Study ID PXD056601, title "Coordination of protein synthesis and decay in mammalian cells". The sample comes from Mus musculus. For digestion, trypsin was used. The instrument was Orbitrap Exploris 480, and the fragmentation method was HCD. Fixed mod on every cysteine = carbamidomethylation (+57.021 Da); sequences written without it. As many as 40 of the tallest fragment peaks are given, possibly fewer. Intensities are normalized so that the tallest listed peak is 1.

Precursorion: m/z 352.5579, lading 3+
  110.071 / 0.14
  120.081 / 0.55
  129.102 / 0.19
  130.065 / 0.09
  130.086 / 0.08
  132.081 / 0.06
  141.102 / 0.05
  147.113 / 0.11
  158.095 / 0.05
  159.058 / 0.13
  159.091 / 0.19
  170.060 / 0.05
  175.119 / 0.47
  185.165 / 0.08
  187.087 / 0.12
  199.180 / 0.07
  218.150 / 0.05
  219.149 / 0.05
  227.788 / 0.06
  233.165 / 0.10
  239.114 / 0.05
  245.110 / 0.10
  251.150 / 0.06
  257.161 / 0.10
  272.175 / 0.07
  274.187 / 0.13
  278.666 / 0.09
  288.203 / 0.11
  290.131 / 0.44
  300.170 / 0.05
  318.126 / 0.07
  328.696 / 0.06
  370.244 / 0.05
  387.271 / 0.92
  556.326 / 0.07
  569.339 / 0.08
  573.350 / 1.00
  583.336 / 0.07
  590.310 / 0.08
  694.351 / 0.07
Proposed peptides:
* IIFIHTLAK, favoured
Peaks accounted for:
  110.071 / 0.14 [H immonium]
  120.081 / 0.55 [F immonium]
  129.102 / 0.19 [y1-H2O]
  130.065 / 0.09 [n/a]
  130.086 / 0.08 [y1-NH3]
  132.081 / 0.06 [n/a]
  141.102 / 0.05 [n/a]
  147.113 / 0.11 [y1]
  158.095 / 0.05 [n/a]
  159.058 / 0.13 [n/a]
  159.091 / 0.19 [n/a]
  170.060 / 0.05 [n/a]
  175.119 / 0.47 [n/a]
  185.165 / 0.08 [n/a]
  187.087 / 0.12 [n/a]
  199.180 / 0.07 [a2]
  218.150 / 0.05 [y2]
  219.149 / 0.05 [n/a]
  227.788 / 0.06 [n/a]
  233.165 / 0.10 [n/a]
  239.114 / 0.05 [n/a]
  245.110 / 0.10 [n/a]
  251.150 / 0.06 [n/a]
  257.161 / 0.10 [n/a]
  272.175 / 0.07 [n/a]
  274.187 / 0.13 [n/a]
  278.666 / 0.09 [n/a]
  288.203 / 0.11 [n/a]
  290.131 / 0.44 [n/a]
  300.170 / 0.05 [n/a]
  318.126 / 0.07 [n/a]
  328.696 / 0.06 [n/a]
  370.244 / 0.05 [n/a]
  387.271 / 0.92 [n/a]
  556.326 / 0.07 [n/a]
  569.339 / 0.08 [y5]
  573.350 / 1.00 [n/a]
  583.336 / 0.07 [n/a]
  590.310 / 0.08 [n/a]
  694.351 / 0.07 [n/a]